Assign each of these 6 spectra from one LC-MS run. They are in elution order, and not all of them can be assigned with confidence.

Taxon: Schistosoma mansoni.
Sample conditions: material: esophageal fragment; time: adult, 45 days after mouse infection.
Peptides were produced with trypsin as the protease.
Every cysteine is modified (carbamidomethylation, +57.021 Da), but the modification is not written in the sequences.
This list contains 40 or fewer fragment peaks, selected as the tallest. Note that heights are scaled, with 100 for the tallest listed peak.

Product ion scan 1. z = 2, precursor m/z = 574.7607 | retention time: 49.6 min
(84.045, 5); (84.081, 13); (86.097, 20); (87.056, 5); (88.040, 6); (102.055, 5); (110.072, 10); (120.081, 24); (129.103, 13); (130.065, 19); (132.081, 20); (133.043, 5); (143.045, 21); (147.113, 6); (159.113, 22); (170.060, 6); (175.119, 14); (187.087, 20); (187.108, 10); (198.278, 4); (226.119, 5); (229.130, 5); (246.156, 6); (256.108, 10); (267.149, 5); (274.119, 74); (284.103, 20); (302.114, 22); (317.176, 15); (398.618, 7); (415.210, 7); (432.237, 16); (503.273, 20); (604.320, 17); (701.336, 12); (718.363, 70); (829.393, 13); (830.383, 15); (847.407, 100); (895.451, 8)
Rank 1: DWENTAWAR
Conf.: 0.99
Bond coverage: 7 of 8 | Species: Schistosoma mansoni
Peak labels: 84.045 = imm. E-H2O | 87.056 = imm. N | 88.040 = a1 | 102.055 = imm. E | 175.119 = y1 | 229.130 = y2-NH3 | 246.156 = y2 | 274.119 = a2 | 284.103 = b2-H2O | 302.114 = b2 | 415.210 = y3-NH3 | 432.237 = y3 | 503.273 = y4 | 604.320 = y5 | 701.336 = y6-NH3 | 718.363 = y6 | 829.393 = y7-H2O | 830.383 = y7-NH3 | 847.407 = y7

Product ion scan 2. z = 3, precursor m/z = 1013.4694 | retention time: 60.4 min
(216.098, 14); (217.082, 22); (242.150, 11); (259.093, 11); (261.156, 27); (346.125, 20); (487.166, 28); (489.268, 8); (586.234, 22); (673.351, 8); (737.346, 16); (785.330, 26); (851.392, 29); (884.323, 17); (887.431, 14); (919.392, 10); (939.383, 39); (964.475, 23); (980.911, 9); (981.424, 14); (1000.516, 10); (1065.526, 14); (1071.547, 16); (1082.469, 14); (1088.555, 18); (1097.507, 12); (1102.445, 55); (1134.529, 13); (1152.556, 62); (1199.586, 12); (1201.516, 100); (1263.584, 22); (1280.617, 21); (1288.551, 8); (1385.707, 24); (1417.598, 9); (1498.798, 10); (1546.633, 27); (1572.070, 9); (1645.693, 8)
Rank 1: KFCTESGEYVSEEVLQSTLNTM(ox)DINK
Conf.: 0.99
Bond coverage: 15 of 25
Peak labels: 216.098 = int. QS | 217.082 = int. ES | 242.150 = int. LQ | 259.093 = int. EE | 261.156 = y2 | 346.125 = int. SEE | 489.268 = y4 | 673.351 = y6-CH4SO | 737.346 = y6 | 851.392 = y7 | 939.383 = b8 | 964.475 = y8 | 1065.526 = y9 | 1088.555 = y10-CH4SO | 1102.445 = b9 | 1134.529 = y10-H2O | 1152.556 = y10 | 1201.516 = b10 | 1263.584 = y11-NH3 | 1280.617 = y11 | 1288.551 = b11 | 1417.598 = b12 | 1546.633 = b13 | 1645.693 = b14

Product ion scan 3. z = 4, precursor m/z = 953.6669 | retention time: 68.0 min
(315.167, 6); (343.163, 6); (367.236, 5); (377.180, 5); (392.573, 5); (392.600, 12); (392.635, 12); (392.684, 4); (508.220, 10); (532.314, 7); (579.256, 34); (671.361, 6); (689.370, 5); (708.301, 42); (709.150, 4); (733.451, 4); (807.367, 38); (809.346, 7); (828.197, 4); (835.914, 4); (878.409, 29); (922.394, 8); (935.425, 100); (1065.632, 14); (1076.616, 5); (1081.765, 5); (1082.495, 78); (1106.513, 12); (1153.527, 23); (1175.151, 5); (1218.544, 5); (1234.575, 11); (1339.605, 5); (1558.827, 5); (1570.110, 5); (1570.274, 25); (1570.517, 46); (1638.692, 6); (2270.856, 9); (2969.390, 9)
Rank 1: VEWPHCPSISEIRDQSSCGSCWAFGAVEAMSDR
Conf.: 0.90
Bond coverage: 12 of 32 | Species: Schistosoma mansoni
Peak labels: 377.180 = y3 | 508.220 = y4 | 579.256 = y5 | 708.301 = y6 | 807.367 = y7 | 809.346 = b6 | 878.409 = y8 | 935.425 = y9 | 1082.495 = y10 | 1106.513 = b9 | 1153.527 = y11 | 1339.605 = y12

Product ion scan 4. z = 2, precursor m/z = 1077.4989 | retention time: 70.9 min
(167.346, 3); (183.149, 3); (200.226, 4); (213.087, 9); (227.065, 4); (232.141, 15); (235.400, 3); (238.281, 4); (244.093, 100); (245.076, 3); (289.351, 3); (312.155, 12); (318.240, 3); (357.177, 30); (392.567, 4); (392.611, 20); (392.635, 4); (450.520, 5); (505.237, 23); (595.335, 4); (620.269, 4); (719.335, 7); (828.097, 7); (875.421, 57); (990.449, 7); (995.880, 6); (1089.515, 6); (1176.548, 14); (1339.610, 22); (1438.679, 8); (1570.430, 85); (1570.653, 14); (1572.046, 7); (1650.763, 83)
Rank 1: DQIFPDVYSVDGVVDASDGR
Conf.: 0.99
Bond coverage: 13 of 19 | Species: Schistosoma mansoni
Peak labels: 213.087 = int. PD | 227.065 = b2-NH3 | 232.141 = y2 | 244.093 = b2 | 312.155 = int. PDV | 357.177 = b3 | 505.237 = y5 | 620.269 = y6 | 719.335 = y7 | 875.421 = y9 | 990.449 = y10 | 1089.515 = y11 | 1176.548 = y12 | 1339.610 = y13 | 1438.679 = y14 | 1650.763 = y16

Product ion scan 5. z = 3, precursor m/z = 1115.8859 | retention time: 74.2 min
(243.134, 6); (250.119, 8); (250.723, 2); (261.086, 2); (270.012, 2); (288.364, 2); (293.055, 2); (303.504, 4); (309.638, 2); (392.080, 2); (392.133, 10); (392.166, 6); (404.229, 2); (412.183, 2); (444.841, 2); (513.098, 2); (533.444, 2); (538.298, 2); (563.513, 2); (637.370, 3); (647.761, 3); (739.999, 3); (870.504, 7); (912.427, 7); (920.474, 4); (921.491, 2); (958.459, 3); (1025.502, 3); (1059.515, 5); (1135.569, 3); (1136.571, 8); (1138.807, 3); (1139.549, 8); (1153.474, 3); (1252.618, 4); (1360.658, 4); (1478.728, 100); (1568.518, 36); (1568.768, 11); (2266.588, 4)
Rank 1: ELITGISRPSYM(ox)IMCVPEINLCDVSLYR
Conf.: 0.45
Other contenders: ELITGISRPSYMIM(ox)CVPEINLCDVSLYR, 0.45
The peaks do not settle the modification site.
Peak labels for the leading candidate: 243.134 = b2 | 392.166 = int. M(ox)IM | 538.298 = y4 | 637.370 = y5 | 870.504 = b8 | 912.427 = y7 | 1025.502 = y8 | 1139.549 = y9 | 1478.728 = y12

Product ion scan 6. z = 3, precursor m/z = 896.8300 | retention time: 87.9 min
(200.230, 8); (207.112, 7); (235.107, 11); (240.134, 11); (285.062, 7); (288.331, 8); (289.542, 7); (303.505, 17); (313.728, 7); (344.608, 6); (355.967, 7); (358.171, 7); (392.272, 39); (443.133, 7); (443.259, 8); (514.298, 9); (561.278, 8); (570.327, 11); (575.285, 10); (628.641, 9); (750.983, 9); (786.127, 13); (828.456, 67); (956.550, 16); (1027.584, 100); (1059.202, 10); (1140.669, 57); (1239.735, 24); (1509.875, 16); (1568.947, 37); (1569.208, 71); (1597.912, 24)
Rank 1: GLSFAENFLLSGAAAVIAKTAAAPIER
Conf.: 0.90
Bond coverage: 7 of 26
Peak labels: 207.112 = int. SF-CO | 235.107 = int. SF | 240.134 = b3-H2O | 514.298 = y4 | 828.456 = y8 | 956.550 = y9 | 1027.584 = y10 | 1140.669 = y11 | 1239.735 = y12 | 1509.875 = y16